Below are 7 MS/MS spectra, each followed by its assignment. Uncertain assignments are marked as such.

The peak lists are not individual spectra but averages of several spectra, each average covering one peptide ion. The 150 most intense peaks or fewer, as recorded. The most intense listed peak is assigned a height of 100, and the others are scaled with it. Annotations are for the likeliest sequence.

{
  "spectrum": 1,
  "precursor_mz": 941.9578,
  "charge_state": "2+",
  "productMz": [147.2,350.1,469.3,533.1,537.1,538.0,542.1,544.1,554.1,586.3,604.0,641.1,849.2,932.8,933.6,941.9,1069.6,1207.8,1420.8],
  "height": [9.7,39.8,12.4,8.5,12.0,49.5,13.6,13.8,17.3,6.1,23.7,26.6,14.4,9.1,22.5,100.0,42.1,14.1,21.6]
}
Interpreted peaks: y10 1069.6, b3 350.1, y11^2+ 604.0, y13 1420.8, y15^2+ 849.2, b5-18 544.1, y3 469.3, parent-18^2+ 932.8
What it could be:
#1 GEYIVDHNAGTGTVFFR - fairly confident
Monoisotopic mass: 1881.9010 Da
Matched intensity: 39%

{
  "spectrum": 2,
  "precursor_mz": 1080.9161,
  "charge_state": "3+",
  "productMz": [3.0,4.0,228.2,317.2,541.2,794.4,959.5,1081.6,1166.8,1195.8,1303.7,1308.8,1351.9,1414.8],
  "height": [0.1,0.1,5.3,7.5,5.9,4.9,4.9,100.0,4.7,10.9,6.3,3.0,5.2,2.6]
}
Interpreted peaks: y3 317.2, b5 541.2, b16-18^2+ 794.4, y9 959.5
What it could be:
#1 KPAEDGQLVILAAGNKPLYDGMIPAFDVLGK - tentative

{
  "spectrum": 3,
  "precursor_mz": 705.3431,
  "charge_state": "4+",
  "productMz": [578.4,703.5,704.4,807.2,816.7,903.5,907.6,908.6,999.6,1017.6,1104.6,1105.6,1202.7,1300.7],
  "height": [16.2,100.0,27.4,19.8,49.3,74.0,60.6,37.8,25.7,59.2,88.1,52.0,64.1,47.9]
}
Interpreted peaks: y9 1104.6, y7 903.5, y8 1017.6, y9 isotope 1105.6, y6 816.7, y8-18 999.6
What it could be:
#1 GLDLDVDHVIMFDFPSNSIDYLHR - tentative

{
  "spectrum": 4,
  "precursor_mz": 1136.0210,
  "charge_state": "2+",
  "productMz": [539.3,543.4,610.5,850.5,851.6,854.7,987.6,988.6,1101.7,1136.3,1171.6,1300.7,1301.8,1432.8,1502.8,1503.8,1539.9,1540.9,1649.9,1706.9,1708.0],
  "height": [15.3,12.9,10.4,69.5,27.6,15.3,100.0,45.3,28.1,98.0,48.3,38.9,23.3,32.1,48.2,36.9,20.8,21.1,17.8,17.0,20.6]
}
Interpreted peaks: y9 987.6, y8 850.5, y11 1171.6, y14 1502.8, y9 isotope 988.6, y12 1300.7, y14 isotope 1503.8, y8 isotope 851.6, y12 isotope 1301.8, y16 isotope 1708.0, y15 1649.9, y16 1706.9
What it could be:
#1 GFSSDAGFAMEAIHSLSASETR - fairly confident
Monoisotopic mass: 2270.0274 Da
Matched intensity: 66%

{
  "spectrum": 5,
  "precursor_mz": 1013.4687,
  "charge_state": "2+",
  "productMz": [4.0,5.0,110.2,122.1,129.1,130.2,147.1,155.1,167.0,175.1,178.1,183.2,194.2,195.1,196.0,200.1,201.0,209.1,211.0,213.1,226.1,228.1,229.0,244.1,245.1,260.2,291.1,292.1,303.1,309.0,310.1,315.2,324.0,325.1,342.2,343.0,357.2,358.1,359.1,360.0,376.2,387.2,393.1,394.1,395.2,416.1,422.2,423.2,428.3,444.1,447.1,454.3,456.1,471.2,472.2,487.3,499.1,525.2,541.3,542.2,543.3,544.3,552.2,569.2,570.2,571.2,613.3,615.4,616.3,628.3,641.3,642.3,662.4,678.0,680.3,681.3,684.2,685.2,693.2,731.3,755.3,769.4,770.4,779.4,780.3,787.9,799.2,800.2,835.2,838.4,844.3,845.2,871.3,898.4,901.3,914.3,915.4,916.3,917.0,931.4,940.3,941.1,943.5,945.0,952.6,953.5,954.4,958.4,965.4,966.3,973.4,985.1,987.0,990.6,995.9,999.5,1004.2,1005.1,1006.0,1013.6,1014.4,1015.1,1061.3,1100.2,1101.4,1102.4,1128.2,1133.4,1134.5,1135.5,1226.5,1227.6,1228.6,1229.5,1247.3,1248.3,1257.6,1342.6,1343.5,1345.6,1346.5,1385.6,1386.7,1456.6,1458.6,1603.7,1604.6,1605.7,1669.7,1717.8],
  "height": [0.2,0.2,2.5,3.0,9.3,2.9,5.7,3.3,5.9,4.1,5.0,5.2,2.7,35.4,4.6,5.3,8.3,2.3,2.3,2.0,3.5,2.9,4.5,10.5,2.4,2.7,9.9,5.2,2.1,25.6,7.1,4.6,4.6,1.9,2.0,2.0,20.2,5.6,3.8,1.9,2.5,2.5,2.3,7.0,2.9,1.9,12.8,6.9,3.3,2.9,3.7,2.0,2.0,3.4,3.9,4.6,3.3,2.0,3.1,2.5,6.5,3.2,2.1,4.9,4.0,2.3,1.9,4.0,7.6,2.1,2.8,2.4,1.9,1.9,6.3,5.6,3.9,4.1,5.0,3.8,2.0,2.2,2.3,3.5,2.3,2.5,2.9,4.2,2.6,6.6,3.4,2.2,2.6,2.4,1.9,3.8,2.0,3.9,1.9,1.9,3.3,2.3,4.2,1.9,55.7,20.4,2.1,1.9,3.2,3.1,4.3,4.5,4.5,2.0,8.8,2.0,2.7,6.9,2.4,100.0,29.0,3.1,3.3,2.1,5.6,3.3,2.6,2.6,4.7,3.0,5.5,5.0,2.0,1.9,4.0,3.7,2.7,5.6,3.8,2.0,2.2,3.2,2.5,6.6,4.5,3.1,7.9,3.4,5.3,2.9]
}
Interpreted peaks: b2 195.1, y3 357.2, y1-18 129.1, b3 310.1, b4 423.2, y14 1456.6, y5 543.3, y6 680.3, a2 167.0, y1 147.1, y3 isotope 358.1, b11-17 1101.4, y12 1226.5, b16 1669.7, y12 isotope 1227.6, b2-17 178.1, y18^2+ 985.1, b6 685.2, y4 472.2, b9 914.3, y7 779.4, b11-17 isotope 1102.4, y9 965.4, y5 isotope 544.3, y15 1603.7, y2 260.2, H immonium 110.2, y7 isotope 780.3, b13 1346.5, b5-18 552.2, y5-18 525.2, b9 isotope 915.4, y4-18 454.3
What it could be:
#1 GHN(deam)IFDDGGFGEVHADPIK - confident
Monoisotopic mass: 2024.9228 Da
Matched intensity: 24%

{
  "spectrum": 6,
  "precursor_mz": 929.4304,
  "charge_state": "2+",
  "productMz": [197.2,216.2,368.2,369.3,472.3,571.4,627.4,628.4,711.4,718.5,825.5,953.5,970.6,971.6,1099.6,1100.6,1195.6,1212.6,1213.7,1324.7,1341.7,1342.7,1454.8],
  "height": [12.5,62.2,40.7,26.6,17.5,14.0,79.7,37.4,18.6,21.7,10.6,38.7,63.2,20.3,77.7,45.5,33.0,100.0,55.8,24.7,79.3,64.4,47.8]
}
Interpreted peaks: y10 1212.6, y5 627.4, y11 1341.7, y9 1099.6, y11 isotope 1342.7, y8 970.6, y10 isotope 1213.7, y12 1454.8, y9 isotope 1100.6, y8-17 953.5, y5 isotope 628.4, y10-17 1195.6, y11-17 1324.7, y8 isotope 971.6, y4-18 472.3
What it could be:
#1 GMSQLELEDEVHDDLK - fairly confident
Monoisotopic mass: 1856.8462 Da
Matched intensity: 79%

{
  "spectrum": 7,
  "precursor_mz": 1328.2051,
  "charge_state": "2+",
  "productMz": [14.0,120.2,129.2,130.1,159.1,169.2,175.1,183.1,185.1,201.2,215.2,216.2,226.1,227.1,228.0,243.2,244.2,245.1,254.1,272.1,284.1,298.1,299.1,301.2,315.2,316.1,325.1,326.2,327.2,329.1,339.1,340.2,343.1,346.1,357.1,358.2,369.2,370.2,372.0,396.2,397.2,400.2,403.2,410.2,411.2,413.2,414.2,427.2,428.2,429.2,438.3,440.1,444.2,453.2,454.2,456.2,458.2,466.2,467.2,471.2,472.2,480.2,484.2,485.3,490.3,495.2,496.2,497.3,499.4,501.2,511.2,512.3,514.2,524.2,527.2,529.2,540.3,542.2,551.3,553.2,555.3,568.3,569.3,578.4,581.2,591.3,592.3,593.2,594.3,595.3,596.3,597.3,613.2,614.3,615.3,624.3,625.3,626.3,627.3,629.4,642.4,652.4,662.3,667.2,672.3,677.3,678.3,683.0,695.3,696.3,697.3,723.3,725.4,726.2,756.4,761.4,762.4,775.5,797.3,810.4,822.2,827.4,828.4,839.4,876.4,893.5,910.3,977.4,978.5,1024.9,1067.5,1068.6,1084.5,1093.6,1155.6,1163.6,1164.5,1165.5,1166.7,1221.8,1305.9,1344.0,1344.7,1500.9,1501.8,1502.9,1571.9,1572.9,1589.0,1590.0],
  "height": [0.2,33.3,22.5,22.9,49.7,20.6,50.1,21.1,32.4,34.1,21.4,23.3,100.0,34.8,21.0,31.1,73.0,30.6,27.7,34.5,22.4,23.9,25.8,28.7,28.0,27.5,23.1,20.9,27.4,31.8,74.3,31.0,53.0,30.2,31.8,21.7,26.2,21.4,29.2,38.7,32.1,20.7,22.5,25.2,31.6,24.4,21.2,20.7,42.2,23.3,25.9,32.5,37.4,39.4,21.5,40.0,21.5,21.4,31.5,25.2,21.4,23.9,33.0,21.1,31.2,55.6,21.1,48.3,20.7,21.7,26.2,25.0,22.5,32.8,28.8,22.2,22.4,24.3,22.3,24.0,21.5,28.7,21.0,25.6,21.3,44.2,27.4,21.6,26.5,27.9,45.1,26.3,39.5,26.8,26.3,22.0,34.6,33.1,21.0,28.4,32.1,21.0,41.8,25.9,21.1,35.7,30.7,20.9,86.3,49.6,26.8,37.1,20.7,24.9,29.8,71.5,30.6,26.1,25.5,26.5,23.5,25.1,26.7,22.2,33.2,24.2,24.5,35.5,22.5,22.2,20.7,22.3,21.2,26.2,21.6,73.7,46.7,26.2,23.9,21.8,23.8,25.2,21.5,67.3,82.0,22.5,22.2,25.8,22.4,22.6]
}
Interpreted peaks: y2-18 226.1, y3-18 339.1, y2 244.2, y14 1500.9, b4 343.1, W immonium 159.1, y5 591.3, a5 428.2, y6 662.3, b5 456.2, y4 444.2, F immonium 120.2, b2 185.1, b6 642.4, y3 357.1, b7 756.4, a4 315.2, b8-17 810.4, y7 775.5, b5-18 438.3, y15 isotope 1572.9, b8 827.4, b4-18 325.1, y15 1571.9, b6-18 624.3, b11 1155.6, b10 1084.5, y4-17 427.2, b10-17 1067.5
What it could be:
#1 IATGIWNAQEAPVTADEILAFSLPK - confident
Monoisotopic mass: 2654.3956 Da
Matched intensity: 24%

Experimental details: Biological source: Zea mays. Frag. method: HCD. Fragments were measured at unit resolution, so match them within 0.5 m/z.